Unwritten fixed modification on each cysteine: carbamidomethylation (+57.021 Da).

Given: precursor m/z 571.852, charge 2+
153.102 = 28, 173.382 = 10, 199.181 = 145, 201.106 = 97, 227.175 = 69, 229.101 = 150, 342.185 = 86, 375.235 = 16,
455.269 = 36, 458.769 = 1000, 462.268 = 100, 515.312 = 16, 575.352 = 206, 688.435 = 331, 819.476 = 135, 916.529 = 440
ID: LLPMILSSIR
Estimated probability: 0.99
Also possible: none in contention
Theoretical neutral mass: 1141.6893 Da | Intensity explained: 99% | Bond coverage: 7 of 9 | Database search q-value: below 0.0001 | Taxon: Ferrimicrobium acidiphilum | Neutral mass: 1141.689 Da | Order not fixed by the main ion series: S8-R10
Marked peaks: a_2 199.181, internal PM-CO 201.106, b_2 227.175, internal PM 229.101, internal LPM 342.185, y_3 375.235, b_4 455.269, y_8 2+ 458.769, y_4 462.268, y_9 2+ 515.312, y_5 575.352, y_6 688.435, y_7 819.476, y_8 916.529

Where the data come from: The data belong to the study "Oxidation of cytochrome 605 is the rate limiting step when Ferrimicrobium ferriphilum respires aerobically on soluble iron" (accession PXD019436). The sample originates from Ferrimicrobium acidiphilum DSM 19497. The sample: strain: DSM 19497; material: cells. Enzymatic digestion was performed using trypsin. Instrument = Orbitrap Fusion; fragmentation = HCD.